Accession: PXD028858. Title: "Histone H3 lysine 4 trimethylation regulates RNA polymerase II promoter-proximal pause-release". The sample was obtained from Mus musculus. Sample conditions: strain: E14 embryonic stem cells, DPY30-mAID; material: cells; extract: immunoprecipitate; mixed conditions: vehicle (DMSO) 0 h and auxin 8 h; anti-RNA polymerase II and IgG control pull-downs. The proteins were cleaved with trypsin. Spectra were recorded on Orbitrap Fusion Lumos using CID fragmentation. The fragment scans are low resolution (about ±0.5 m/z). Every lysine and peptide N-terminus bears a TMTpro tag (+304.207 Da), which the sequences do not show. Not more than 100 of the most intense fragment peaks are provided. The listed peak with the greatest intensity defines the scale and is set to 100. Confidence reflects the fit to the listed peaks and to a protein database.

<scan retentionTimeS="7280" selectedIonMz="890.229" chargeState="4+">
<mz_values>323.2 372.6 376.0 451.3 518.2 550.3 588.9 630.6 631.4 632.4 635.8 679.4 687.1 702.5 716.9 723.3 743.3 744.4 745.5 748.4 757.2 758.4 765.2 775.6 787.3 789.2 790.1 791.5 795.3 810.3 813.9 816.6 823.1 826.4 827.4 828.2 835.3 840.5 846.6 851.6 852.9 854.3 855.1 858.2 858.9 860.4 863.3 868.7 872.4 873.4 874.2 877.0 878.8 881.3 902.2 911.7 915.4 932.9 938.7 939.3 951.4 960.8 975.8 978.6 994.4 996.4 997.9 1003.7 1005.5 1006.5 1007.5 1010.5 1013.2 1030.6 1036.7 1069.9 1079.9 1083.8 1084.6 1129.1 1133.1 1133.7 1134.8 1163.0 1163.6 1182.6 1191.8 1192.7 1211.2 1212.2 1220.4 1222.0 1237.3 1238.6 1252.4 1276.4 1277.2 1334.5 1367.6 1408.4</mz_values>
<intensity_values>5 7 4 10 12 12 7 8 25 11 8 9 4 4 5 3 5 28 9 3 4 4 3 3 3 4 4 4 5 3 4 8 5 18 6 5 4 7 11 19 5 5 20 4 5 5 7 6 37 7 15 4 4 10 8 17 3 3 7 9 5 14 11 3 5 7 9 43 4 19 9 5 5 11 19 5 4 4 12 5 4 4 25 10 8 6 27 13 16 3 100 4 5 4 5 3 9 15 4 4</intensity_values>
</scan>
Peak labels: y1 +K 451.3, y2 +V 550.3, y3 +E 679.4, y4 +F 826.4, y15^2+ 1010.5, y17^2+ +TF 1134.8, y18^2+ +G 1163.0, y19^2+ +G 1191.8, y20^2+ +G 1220.4, y22^2+ +DL 1334.5, b2 +NV 518.2, b3 +L 631.4, b4 +I 744.4, b6 +FD 1006.5, b13^2+ 846.6, b15^2+ +VS 939.3, y20-H2O^2+ 1211.2, b3 13C 632.4, b4 13C 745.5, y4 13C 827.4, b6 13C 1007.5
Possible sequences:
1) NVLIFDLGGGTFDVSILTIEDGIFEVK and a calcium ion in place of two protons (+37.947 Da), position not fixed by the fragments | probable
Observed mass: 3556.887 Da